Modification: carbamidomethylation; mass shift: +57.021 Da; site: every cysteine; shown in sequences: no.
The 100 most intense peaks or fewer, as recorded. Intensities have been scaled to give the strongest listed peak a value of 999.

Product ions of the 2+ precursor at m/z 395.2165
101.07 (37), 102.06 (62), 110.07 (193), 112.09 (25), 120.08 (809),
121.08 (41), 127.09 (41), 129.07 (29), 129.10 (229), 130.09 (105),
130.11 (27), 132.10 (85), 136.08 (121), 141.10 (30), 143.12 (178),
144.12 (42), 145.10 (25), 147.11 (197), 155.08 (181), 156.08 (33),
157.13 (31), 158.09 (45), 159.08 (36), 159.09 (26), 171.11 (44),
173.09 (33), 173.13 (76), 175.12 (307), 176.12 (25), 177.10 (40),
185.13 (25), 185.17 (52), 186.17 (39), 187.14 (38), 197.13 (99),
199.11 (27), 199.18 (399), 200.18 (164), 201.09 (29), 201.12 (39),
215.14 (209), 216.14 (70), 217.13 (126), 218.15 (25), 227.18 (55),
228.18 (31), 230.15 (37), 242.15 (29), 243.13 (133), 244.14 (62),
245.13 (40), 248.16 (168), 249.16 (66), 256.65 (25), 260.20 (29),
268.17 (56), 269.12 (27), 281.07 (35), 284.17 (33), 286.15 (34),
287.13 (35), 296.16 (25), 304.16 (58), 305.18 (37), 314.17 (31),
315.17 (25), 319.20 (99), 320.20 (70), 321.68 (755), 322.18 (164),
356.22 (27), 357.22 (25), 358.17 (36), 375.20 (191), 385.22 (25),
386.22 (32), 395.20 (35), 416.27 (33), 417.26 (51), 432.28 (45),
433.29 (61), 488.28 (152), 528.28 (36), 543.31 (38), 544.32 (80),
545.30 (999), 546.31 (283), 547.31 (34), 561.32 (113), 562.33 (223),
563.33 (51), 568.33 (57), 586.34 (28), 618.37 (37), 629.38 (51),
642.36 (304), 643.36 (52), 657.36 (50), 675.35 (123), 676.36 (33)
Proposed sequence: FPGIAER (high)
Matched intensity: 53% | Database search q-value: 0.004 | Protein match: Actin (ACT1, P60010) | Protein positions: 306-312 | Peptide ends: one end was not made by the enzyme | Order not fixed by the main ion series: none
Peak identities: y1 at 175.12, y2 at 304.16, y3 at 375.20, y4 at 488.28, y5 at 545.30, y6 at 642.36, y6++ at 321.68, b2 at 245.13, y1-NH3 at 158.09, y2-NH3 at 287.13, y3-NH3 at 358.17, y5-NH3 at 528.28, a2 at 217.13, internal PG-CO at 127.09, internal GI-CO at 143.12, internal PG at 155.08, internal IA-CO at 157.13, internal GI at 171.11, internal AE-CO at 173.09, internal IA at 185.13, internal AE at 201.09, internal GIA at 242.15, internal PGI at 268.17, internal IAE at 314.17, imm E at 102.06, imm R-NH3 at 112.09, imm F at 120.08, imm F M+1 at 121.08, internal GI-CO M+1 at 144.12, y1 M+1 at 176.12, y6++ M+1 at 322.18, y5 M+1 at 546.31, y5 M+2 at 547.31, y6 M+1 at 643.36

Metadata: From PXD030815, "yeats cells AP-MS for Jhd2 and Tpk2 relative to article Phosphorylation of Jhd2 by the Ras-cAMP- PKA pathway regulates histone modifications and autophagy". Origin (species): Saccharomyces cerevisiae. The sample: material: affinity-purified protein complexes from cell lysate; medium: YPD rich medium; time: grown to OD600 1.0; extract: anti-FLAG or IgG bead affinity purification, on-bead trypsin digest. The proteins underwent trypsin digestion. Run on Q Exactive HF, fragmented with HCD.